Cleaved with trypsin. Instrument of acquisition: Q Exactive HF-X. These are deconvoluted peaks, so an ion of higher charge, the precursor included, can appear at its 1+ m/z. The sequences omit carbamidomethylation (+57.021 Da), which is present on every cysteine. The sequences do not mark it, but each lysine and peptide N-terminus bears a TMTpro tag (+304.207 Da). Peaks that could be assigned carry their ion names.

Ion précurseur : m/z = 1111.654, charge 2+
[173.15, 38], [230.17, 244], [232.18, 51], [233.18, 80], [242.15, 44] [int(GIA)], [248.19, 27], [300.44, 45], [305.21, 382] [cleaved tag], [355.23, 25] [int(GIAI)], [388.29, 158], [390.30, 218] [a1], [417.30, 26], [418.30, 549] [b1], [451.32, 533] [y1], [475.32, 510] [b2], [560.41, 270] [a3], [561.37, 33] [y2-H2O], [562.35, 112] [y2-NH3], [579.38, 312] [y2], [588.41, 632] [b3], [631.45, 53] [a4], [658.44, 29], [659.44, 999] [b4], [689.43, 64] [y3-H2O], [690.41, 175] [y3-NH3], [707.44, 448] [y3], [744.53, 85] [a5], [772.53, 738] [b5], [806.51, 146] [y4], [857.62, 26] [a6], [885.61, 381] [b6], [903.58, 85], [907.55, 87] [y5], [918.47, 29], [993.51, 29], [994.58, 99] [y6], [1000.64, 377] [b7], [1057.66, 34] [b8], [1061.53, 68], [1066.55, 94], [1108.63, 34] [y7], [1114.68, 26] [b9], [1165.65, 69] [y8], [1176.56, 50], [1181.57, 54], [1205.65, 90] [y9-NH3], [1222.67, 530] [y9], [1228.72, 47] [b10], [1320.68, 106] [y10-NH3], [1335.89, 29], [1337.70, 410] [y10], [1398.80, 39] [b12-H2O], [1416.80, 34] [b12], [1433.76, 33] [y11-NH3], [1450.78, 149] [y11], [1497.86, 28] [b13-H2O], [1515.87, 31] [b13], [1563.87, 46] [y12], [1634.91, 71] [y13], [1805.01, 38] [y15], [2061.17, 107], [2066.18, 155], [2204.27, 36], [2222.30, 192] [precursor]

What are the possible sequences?
LGIAILN[+0.9840]GGNSTVQQK
Assignment confidence: high, 99%
Close rivals: nothing close